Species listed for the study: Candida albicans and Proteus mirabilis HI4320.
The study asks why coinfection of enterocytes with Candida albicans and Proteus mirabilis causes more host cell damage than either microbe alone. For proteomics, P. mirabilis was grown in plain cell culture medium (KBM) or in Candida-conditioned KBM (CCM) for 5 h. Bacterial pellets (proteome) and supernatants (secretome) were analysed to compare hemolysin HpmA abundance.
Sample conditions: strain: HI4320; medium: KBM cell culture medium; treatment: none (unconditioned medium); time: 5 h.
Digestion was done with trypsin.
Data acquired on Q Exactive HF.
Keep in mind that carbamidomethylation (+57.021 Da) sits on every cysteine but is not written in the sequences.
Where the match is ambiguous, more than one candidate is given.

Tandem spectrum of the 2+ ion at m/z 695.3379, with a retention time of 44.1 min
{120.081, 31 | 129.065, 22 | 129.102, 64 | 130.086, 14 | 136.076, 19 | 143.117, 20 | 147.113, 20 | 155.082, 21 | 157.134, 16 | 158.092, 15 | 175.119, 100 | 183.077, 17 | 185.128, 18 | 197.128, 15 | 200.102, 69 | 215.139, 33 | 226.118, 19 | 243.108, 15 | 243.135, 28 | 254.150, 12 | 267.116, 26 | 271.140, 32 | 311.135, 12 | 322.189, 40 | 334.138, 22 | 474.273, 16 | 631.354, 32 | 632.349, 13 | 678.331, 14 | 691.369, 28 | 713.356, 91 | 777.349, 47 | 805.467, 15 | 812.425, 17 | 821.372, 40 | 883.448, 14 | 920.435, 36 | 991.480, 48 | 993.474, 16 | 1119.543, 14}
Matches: {"GAAAQAVQCMNIR": 0.99}
Molecular formula: C55H96N20O18S2; Calculated monoisotopic mass: 1388.6653 Da; Precursor error: -2.9 ppm; Bond coverage: 7 of 12; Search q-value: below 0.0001; Taxon: Proteus mirabilis; Observed mass: 1388.661 Da
What each peak is: 129.07 (b2+) | 158.09 (y1-NH3+) | 175.12 (y1+) | 200.10 (b3+) | 271.14 (b4+) | 821.37 (y6+) | 920.44 (y7+) | 991.48 (y8+) | 1119.54 (y9+)